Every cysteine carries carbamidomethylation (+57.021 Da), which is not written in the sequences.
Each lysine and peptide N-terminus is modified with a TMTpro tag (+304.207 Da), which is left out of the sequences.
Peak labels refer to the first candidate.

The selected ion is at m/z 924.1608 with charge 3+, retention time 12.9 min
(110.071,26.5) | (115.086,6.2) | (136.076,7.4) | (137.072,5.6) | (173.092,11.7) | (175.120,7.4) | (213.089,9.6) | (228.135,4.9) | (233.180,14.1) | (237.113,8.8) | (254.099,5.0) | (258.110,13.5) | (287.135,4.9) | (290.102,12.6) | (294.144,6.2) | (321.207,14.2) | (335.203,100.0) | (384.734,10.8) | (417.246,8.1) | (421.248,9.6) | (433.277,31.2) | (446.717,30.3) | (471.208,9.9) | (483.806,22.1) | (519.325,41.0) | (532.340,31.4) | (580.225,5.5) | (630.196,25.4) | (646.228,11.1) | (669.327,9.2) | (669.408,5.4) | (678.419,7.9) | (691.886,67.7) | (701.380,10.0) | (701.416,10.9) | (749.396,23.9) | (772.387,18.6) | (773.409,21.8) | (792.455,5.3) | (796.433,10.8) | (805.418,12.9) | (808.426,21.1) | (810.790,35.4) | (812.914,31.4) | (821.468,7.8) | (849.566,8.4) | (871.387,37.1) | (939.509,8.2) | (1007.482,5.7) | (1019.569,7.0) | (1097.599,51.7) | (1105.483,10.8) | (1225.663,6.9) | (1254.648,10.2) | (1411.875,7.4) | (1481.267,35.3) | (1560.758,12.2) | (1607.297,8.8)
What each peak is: 110.071 [imm. H]; 136.076 [imm. Y]; 175.120 [y1]; 287.135 [y2-NH3]; 335.203 [b4^2]; 384.734 [b5^2]; 417.246 [y3]; 433.277 [b2]; 483.806 [b7^2]; 519.325 [b8^2]; 532.340 [b3]; 669.408 [b4]; 691.886 [b11^2]; 773.409 [b12^2]; 792.455 [y6]; 1097.599 [y9]; 1225.663 [y10]
Best candidate: GAVHVVVAETDYQSFAVLYLER
Chance of being right: 0.99
Molecular formula: C121[13C]7H197N29[15N]2O37
Theoretical neutral mass: 2769.4662 Da
Precursor error: -2.0 ppm
Intensity explained: 45%
Bonds covered: 12 of 21
Source protein: Complement component C8 gamma chain (C8G, P07360)
Location: 121-142

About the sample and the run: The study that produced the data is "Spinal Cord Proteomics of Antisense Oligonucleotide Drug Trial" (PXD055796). The specimen is from Homo sapiens. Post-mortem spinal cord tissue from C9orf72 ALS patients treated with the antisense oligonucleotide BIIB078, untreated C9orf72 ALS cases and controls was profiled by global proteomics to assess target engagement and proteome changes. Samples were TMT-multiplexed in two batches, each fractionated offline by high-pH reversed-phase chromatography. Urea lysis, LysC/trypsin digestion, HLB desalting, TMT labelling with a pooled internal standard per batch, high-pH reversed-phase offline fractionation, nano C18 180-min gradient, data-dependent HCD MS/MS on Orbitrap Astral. Conditions of this sample: run type: fraction series; material: spinal cord tissue; extract: high-pH reversed-phase peptide fraction; fraction: 86. Peptides were generated by digestion with trypsin. Fragment spectra were generated by HCD and measured on Orbitrap Astral.